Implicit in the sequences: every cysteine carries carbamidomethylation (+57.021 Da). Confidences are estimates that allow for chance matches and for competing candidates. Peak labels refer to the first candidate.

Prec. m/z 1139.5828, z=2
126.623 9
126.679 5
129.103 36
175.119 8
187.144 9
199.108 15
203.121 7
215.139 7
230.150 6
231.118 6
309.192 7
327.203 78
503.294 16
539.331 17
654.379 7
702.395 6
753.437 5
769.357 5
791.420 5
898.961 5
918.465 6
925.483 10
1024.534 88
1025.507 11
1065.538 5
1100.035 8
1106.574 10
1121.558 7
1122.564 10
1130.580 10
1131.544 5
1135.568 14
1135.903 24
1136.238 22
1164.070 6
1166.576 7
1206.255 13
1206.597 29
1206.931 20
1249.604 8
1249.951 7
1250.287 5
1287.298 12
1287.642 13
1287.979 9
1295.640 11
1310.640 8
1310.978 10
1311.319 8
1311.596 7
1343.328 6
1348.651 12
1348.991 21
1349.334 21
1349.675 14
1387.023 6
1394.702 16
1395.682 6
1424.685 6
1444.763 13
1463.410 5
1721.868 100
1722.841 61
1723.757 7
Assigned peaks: 175.119 = y1, 203.121 = a2, 231.118 = b2, 309.192 = internal PTK-H2O, 327.203 = internal PTK, 539.331 = y5, 702.395 = y6, 918.465 = y8, 925.483 = y16++, 1024.534 = y18++, 1065.538 = y9, 1130.580 = precursor-H2O++, 1166.576 = y10, 1295.640 = y11, 1394.702 = y12, 1721.868 = y15
Likeliest peptide: MVPTKPMVVETFSEYPPLGR, near certain
Elemental formula: C104H164N24O29S2
Monoisotopic mass: 2277.1537 Da
Mass error: -1.2 ppm
Share of listed intensity explained: 40%
Cleavages seen: 11 of 19
Measured neutral mass: 2277.151 Da
Order taken from the database: M1-V2, P3-T4, P6-V8, S13-E14, P16-G19

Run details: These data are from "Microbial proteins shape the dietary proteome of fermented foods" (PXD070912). Sample details: material: tempeh; extract: SDS lysate, S-Trap tryptic peptides. The protein sample was treated with trypsin for digestion. Peptides were fragmented with HCD and the spectra were recorded on Orbitrap Exploris 480.